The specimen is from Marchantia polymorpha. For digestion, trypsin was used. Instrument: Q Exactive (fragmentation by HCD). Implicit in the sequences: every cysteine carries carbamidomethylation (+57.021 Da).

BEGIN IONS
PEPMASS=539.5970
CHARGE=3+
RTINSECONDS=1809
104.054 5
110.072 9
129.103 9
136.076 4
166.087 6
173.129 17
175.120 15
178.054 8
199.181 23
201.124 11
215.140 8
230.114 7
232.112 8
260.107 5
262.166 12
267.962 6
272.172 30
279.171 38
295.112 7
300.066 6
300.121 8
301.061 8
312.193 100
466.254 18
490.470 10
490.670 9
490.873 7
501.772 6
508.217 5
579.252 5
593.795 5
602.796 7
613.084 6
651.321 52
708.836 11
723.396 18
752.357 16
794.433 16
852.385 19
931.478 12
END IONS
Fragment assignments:
m/z 110.072: imm(H)
m/z 173.129: a2
m/z 175.120: y1
m/z 201.124: b2
m/z 300.121: int. SDP
m/z 466.254: y4
m/z 501.772: y10++
m/z 508.217: int. PSDAH
m/z 579.252: int. PSDAHA
m/z 593.795: y12-H2O++
m/z 602.796: y12++
m/z 651.321: y13++
m/z 708.836: y14++
m/z 723.396: y7
m/z 752.357: y15++
m/z 794.433: y8
m/z 931.478: y9
Match: ISDPSDAHAGSLPGHR - very high
Modified residues: none; Molecular formula: C67H105N23O24; Error: -0.7 ppm; Explained intensity: 41%; Cleavages seen: 10 of 15; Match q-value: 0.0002; Precursor neutral mass: 1615.769 Da